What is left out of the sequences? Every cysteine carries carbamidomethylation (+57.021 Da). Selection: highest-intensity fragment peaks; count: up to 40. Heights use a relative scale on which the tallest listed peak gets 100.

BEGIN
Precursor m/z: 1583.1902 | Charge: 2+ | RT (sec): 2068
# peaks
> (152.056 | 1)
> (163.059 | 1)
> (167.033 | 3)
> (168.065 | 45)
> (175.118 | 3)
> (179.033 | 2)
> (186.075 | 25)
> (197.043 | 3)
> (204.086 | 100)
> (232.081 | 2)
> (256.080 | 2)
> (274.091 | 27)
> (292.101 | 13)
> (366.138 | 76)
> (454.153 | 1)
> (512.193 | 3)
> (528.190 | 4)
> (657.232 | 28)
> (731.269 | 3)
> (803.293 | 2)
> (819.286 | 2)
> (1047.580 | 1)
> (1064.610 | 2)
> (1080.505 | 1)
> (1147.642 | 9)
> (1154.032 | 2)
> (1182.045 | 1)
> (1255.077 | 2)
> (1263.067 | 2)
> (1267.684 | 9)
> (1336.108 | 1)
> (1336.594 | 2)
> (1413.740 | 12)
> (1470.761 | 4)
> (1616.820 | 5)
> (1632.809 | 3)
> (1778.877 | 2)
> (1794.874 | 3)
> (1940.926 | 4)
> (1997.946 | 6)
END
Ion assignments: nothing assigned
Match: not identified
Measured neutral mass: 3164.366 Da

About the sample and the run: Proteins were subjected to digestion with trypsin. Acquired with HCD fragmentation.